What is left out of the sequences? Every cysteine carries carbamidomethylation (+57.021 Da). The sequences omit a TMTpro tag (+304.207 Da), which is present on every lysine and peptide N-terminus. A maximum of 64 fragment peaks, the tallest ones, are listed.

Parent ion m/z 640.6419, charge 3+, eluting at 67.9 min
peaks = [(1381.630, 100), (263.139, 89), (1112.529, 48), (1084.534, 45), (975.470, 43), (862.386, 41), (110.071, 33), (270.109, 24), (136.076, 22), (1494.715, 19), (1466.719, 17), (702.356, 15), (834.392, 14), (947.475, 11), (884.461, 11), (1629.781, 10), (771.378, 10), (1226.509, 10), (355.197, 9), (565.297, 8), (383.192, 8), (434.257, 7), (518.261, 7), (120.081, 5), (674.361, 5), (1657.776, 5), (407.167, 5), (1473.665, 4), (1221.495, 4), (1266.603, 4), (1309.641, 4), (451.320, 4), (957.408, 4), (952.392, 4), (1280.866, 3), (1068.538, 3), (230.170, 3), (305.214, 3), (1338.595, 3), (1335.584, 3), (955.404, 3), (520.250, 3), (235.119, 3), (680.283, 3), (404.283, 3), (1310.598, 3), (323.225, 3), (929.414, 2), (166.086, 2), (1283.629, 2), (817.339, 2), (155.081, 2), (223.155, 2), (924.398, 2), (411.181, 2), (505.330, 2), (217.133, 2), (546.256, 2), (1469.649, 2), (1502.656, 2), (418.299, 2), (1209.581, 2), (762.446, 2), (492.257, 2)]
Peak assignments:
m/z 110.071: H immonium
m/z 120.081: F immonium
m/z 136.076: Y immonium
m/z 155.081: internal-PG
m/z 166.086: y1
m/z 235.119: internal-HP
m/z 263.139: y2
m/z 270.109: internal-PGD
m/z 305.214: cleaved tag
m/z 383.192: internal-PGDL
m/z 407.167: internal-HPGD
m/z 411.181: internal-HCL
m/z 434.257: b1
m/z 546.256: internal-PGDLY
m/z 565.297: b2
m/z 674.361: a3
m/z 702.356: b3
m/z 834.392: a4
m/z 862.386: b4
m/z 947.475: a5
m/z 975.470: b5
m/z 1084.534: a6
m/z 1112.529: b6
m/z 1209.581: b7
m/z 1266.603: b8
m/z 1381.630: b9
m/z 1466.719: a10
m/z 1494.715: b10
m/z 1629.781: a11
m/z 1657.776: b11
Match: EMHCLHPGDLYPF
Reliability: 0.99
Close rivals: none in contention
Modifications: only the fixed ones
Molecular formula: C81[13C]7H127N19[15N]2O23S2
Matched intensity: 83%
Cleavages seen: 12 of 12
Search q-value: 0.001
Precursor neutral mass: 1918.904 Da
Specificity: one end was not made by the enzyme
Order not shown by the fragments: none

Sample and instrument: Biological source: Rattus norvegicus. The protease here was trypsin. Instrument for these spectra: Q Exactive HF.